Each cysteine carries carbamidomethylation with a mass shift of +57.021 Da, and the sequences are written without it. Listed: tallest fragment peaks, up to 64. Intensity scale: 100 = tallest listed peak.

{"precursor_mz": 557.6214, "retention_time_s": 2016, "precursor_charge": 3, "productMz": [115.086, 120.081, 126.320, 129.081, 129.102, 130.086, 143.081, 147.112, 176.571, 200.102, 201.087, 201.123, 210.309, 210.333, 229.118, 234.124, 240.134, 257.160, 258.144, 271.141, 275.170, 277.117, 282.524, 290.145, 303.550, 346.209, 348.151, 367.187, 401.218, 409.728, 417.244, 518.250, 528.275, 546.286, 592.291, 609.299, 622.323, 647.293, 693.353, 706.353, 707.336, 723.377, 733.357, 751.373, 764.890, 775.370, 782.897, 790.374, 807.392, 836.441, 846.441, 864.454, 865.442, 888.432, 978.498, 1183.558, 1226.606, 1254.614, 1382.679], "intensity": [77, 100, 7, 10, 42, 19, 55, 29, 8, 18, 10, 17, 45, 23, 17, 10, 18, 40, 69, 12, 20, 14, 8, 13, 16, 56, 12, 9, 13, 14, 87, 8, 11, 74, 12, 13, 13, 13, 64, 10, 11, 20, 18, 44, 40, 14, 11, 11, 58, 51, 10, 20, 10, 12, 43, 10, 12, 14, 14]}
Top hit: AATSRYTLNFEAAQK
Assignment confidence: 0.99
PTMs: none; Precursor error: -0.0 ppm; Backbone bonds with an ion: 9 of 14; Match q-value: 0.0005; From protein: Versican core protein (VCAN, P13611); Residues: 156-170; Neutral mass: 1669.842 Da; Residues whose order the peaks leave open: T3-T7
Fragment annotation:
115.086,a2
120.081,immonium F
129.102,y1-H2O
130.086,y1-NH3
143.081,b2
147.112,y1
200.102,internal AQ
201.087,internal EA
257.160,y2-H2O
258.144,y2-NH3
271.141,internal AAQ
275.170,y2
277.117,internal FE
346.209,y3
367.187,b7-H2O++
417.244,y4
528.275,y5-H2O
546.286,y5
693.353,y6
723.377,a7
733.357,b7-H2O
751.373,b7
764.890,y13++
790.374,y7-NH3
807.392,y7
846.441,b8-H2O
864.454,b8
978.498,b9
1226.606,a11
1254.614,b11

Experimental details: The sample is from Homo sapiens. Human aortic valve leaflets from heart transplant donors (controls) and from patients with calcific aortic valve disease, the latter split into noncalcified and calcified regions, were profiled by extracellular matrix proteomics to study hyalectan remodelling. This dataset holds the guanidine hydrochloride (core matrisome) extracts. Recorded for this sample: material: aortic valve leaflet; extract: 4 M guanidine hydrochloride extract (core matrisome), deglycosylated. Digestion was done with trypsin. Note that the data were acquired on Q Exactive HF with HCD fragmentation.